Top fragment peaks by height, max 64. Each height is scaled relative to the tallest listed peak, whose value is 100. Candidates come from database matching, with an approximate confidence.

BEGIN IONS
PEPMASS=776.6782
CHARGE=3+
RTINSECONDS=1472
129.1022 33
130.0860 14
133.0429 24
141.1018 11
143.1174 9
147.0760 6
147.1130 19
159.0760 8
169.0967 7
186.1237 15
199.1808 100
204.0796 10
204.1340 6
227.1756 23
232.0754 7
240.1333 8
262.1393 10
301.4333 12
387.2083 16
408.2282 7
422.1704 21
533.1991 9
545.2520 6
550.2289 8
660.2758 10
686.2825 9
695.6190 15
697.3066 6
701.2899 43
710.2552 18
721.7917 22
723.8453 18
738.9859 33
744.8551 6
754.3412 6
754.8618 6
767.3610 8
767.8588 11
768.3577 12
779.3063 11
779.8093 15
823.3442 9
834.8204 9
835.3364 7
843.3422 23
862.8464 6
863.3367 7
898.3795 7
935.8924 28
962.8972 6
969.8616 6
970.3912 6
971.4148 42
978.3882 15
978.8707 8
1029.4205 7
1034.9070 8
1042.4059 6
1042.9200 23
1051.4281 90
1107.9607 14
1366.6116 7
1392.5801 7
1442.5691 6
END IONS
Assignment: IIC(+57.02)AK(+57.02)QDSC(+57.02)RSELC(+57.02)QC(+57.02)DK [highly likely, 85%]
Calculated mass: 2327.0127 Da
Mass error: +0.0 ppm
Matched intensity: 70%
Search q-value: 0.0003
Taxon: Equus caballus
Precursor neutral mass: 2327.013 Da
Residues whose order the peaks leave open: S8-E12
Explained peaks: y1-H2O at 129.1022; y1-NH3 at 130.0860; imm C(cam) at 133.0429; y1 at 147.1130; a2 at 199.1808; int(C(+57.02)A-CO) at 204.0796; b2 at 227.1756; int(C(+57.02)A) at 232.0754; y2 at 262.1393; b3 at 387.2083; y3 at 422.1704; y4-NH3 at 533.1991; int(C(+57.02)AK(+57.02)Q) at 545.2520; y4 at 550.2289; y16+++ at 701.2899; y5 at 710.2552; y11++ at 721.7917; y17+++ at 738.9859; y12++ at 779.3063; y12++ M+1 at 779.8093; y6 at 823.3442; y13-NH3++ at 834.8204; y13++ at 843.3422; y14++ at 935.8924; y15-NH3++ at 962.8972; y15++ at 971.4148; y16-NH3++ at 1042.9200; y16++ at 1051.4281; y17++ at 1107.9607; y11 at 1442.5691

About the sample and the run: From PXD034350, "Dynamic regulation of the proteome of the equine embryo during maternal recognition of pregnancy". Sample from Equus caballus. Experimental condition: material: embryo (conceptus). Digest: trypsin. Which instrument and fragmentation? Q Exactive HF and HCD.